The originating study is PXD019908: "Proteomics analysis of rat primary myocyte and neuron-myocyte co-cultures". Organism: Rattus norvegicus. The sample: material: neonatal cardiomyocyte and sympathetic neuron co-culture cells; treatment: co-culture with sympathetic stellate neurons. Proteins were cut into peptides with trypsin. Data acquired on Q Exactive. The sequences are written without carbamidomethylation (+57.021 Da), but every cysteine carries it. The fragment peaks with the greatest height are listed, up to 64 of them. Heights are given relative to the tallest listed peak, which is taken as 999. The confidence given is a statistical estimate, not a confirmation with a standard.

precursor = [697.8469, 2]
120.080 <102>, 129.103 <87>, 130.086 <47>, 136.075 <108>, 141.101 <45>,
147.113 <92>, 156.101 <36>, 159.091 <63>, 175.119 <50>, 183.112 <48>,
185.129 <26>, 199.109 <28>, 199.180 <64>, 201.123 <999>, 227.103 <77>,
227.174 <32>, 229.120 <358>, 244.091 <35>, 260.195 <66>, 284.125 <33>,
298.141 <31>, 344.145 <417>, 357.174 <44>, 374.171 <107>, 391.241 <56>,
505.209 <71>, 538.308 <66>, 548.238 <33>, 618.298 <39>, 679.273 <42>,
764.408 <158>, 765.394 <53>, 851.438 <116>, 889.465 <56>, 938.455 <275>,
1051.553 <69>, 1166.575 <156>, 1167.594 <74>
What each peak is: 147.113 y1 +K, 260.195 y2 +I, 391.241 y3 +M, 538.308 y4 +F, 764.408 y6 +PE, 851.438 y7 +S, 938.455 y8 +S, 1051.553 y9 +I, 1166.575 y10 +D, 229.120 b2 +DI, 344.145 b3 +D, 129.103 y1-H2O, 130.086 y1-NH3, 201.123 a2, 199.109 int PE-CO, 227.103 int PE, 374.171 int PEF, 618.298 int PEFMI, 120.080 Imm-F
Proposed sequence: DIDISSPEFMIK - secure
Modifications: none
Calculated mass: 1393.6799 Da
Mass error: -0.5 ppm
Cleavages seen: 9 of 11
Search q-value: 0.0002
Source protein: AHNAK nucleoprotein (Ahnak, A0ABK0LFP9)
Protein positions: 208-219
Protein's organism: Rattus norvegicus
Order not fixed by the main ion series: D1-I2, P7-E8